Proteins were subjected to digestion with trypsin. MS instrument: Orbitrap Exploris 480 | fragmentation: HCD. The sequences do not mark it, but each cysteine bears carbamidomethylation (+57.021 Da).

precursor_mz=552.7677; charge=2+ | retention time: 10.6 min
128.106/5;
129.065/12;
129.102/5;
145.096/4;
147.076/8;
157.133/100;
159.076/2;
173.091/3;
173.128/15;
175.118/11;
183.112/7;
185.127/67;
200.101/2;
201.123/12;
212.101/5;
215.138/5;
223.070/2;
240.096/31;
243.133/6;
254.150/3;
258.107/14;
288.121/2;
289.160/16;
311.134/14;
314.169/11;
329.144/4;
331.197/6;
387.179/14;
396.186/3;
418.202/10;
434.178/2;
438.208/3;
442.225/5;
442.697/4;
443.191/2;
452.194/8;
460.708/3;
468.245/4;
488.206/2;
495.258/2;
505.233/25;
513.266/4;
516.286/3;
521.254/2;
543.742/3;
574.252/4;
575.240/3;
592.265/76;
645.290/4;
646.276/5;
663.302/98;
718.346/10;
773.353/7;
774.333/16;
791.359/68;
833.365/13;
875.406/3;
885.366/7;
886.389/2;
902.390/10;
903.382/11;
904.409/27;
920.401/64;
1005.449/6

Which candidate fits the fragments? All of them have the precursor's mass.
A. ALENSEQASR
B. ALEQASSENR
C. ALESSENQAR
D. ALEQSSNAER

Select B (ALEQASSENR). Series b and y, matched ions: 7 for A, 14 for B, 7 for C and 9 for D.

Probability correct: 0.99
Peak labels: {"157.13": "a2", "159.08": "internal-AS", "175.12": "y1", "185.13": "b2", "200.10": "internal-QA", "215.14": "internal-LE-CO", "240.10": "internal-EQ-H2O", "243.13": "internal-LE", "258.11": "internal-EQ", "288.12": "y5-NH3++", "289.16": "y2", "311.13": "internal-EQA-H2O", "314.17": "b3", "329.14": "internal-EQA", "387.18": "y7-H2O++", "396.19": "y7++", "418.20": "y3", "442.23": "b4", "452.19": "y8-NH3++", "460.71": "y8++", "488.21": "y4-NH3", "495.26": "b5-H2O", "505.23": "y4", "513.27": "b5", "574.25": "y5-H2O", "575.24": "y5-NH3", "592.27": "y5", "645.29": "y6-H2O", "646.28": "y6-NH3", "663.30": "y6", "773.35": "y7-H2O", "774.33": "y7-NH3", "791.36": "y7", "902.39": "y8-H2O", "903.38": "y8-NH3", "920.40": "y8"}